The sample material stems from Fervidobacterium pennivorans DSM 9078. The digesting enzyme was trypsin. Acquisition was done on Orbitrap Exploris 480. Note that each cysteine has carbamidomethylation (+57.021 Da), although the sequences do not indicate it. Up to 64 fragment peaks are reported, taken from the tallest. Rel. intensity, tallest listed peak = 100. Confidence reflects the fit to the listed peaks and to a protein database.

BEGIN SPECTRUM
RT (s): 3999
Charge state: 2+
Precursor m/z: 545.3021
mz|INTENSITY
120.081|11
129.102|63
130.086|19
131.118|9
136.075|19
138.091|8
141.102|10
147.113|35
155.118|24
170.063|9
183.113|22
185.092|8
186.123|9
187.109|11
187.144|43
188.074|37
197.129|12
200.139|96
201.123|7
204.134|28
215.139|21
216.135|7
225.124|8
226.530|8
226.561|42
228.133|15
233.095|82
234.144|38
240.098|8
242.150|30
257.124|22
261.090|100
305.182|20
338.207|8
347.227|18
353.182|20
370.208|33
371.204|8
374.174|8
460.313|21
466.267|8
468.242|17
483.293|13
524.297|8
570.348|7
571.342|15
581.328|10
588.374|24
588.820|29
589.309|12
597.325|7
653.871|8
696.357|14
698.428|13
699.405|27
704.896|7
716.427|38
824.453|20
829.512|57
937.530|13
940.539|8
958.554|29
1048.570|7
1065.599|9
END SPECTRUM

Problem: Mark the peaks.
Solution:
129.102  y1-H2O
130.086  y1-NH3
147.113  y1
216.135  y2-H2O
233.095  a2
234.144  y2
261.090  b2
347.227  y3
370.208  int. IQQ
374.174  b3
460.313  y4
483.293  int. IQQL
571.342  y5-NH3
588.374  y5
699.405  y6-NH3
716.427  y6
829.512  y7
940.539  y8-H2O
958.554  y8

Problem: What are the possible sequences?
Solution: MEIQQLLSK - confident

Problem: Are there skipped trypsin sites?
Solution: No missed sites.

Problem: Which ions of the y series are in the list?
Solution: y1, y2, y3, y4, y5, y6, y7 and y8.